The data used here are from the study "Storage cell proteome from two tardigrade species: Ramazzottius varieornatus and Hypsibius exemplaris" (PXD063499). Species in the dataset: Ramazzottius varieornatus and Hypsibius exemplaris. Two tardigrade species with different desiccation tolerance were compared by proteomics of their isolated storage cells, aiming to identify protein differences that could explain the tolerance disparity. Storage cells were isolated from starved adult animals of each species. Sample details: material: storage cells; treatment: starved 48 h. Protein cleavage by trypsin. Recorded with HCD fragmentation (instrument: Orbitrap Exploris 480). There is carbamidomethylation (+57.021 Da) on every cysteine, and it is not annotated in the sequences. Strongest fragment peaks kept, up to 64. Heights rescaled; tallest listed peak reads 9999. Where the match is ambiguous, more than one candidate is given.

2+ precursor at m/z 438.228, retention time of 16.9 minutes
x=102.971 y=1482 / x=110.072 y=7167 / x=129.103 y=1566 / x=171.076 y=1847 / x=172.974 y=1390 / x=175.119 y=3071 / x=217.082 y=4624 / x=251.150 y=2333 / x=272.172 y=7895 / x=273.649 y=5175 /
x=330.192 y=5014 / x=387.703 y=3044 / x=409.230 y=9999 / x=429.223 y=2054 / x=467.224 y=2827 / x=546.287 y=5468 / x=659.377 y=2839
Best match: TDLHHPR (near certain)
Molecular formula: C37H58N14O11 | Theoretical neutral mass: 874.4409 Da | Explained intensity: 91% | Bonds covered: 6 of 6 | Source protein: 60S ribosomal protein L18a (BV898_16465, A0A9X6RLA5) | Position in protein: 160-166 | Precursor neutral mass: 874.441 Da | Termini: one end was not made by the enzyme
Annotated peaks:
ion	m/z
y1	175.119
y2	272.172
y3	409.230
y4	546.287
y4 2+	273.649
y5	659.377
y5 2+	330.192
y6 2+	387.703
b2	217.082
b4	467.224
p-H2O 2+	429.223
internal LH	251.150
imm(H)	110.072